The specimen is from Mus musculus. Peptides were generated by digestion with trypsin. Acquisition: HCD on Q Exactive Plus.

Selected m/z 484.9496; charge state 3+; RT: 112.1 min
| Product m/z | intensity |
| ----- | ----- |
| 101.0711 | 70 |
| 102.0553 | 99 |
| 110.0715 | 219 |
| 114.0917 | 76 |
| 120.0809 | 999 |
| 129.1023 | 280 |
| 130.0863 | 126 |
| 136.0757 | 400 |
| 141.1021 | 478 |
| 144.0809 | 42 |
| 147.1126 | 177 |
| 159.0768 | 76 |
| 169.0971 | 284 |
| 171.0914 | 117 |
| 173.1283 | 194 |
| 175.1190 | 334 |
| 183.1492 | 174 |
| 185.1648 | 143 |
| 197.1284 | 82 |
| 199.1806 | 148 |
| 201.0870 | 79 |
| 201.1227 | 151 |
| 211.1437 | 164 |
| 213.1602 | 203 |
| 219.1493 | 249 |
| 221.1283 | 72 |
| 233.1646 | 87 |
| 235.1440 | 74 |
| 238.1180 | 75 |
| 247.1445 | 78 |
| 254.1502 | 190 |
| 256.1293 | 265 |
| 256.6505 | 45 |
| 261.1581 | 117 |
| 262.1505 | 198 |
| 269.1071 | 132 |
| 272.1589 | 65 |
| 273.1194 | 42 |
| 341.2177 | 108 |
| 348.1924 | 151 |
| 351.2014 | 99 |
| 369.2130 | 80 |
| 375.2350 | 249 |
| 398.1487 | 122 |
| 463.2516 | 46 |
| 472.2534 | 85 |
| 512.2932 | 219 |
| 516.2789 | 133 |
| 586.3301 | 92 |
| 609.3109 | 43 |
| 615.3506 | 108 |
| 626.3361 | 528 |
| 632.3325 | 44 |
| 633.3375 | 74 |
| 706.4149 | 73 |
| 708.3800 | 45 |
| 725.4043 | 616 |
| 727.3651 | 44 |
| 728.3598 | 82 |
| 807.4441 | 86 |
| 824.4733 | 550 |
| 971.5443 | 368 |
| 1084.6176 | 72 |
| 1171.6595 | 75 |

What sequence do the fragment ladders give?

The 3+ precursor at m/z 484.9496 corresponds to a neutral mass of 1451.827 Da.

y series, read from the C-terminus, beginning at water plus a proton (19.018):
y1 175.1190: +156.1012 = R
y2 262.1505: +87.0315 = S
y3 375.2350: +113.0845 = L/I
y4 512.2932: +137.0582 = H
y5 626.3361: +114.0429 = N
y6 725.4043: +99.0682 = V
y7 824.4733: +99.0690 = V
y8 971.5443: +147.0710 = F
y9 1084.6176: +113.0733 = L/I
y10 1171.6595: +87.0419 = S
Subtract the last y ion from the whole peptide (MH+): 281.17 = a gap, not read here

b ions read from the N-terminal end; the starting point is a proton (1.007):
b2 211.1437: +210.1364 = a mass that would fit L/I + P
b4 369.2130: +158.0693 = a mass that would fit A + S, or G + T

The complement of y 1171.6595 lies 71.04 from b 211.1437: A

Partial sequence: [gap 210.1364]ASLFVVNHLSR. Leu and Ile weigh the same, so both are written L.

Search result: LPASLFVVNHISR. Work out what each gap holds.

210.1364 = LP (calculated 210.137)
The peptide's calculated mass is 1451.825 Da.

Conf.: very high, 99%
Labelled peaks: 110.0715 is H immonium; 120.0809 is F immonium; 141.1021 is internal PA-CO; 159.0768 is internal AS; 169.0971 is internal PA; 173.1283 is internal SL-CO; 175.1190 is y1; 183.1492 is a2; 201.1227 is internal SL; 211.1437 is b2; 219.1493 is internal FV-CO; 233.1646 is internal LF-CO; 238.1180 is internal PAS-H2O; 247.1445 is internal FV; 254.1502 is internal ASL-H2O; 256.1293 is internal PAS; 256.6505 is y4++; 261.1581 is internal LF; 262.1505 is y2; 272.1589 is internal ASL; 341.2177 is a4; 348.1924 is internal SLF; 351.2014 is b4-H2O; 369.2130 is b4; 375.2350 is y3; 512.2932 is y4; 516.2789 is internal PASLF; 586.3301 is y10++; 609.3109 is y5-NH3; 615.3506 is internal PASLFV; 626.3361 is y5; 708.3800 is y6-NH3; 725.4043 is y6; 807.4441 is y7-NH3; 824.4733 is y7; 971.5443 is y8; 1084.6176 is y9; 1171.6595 is y10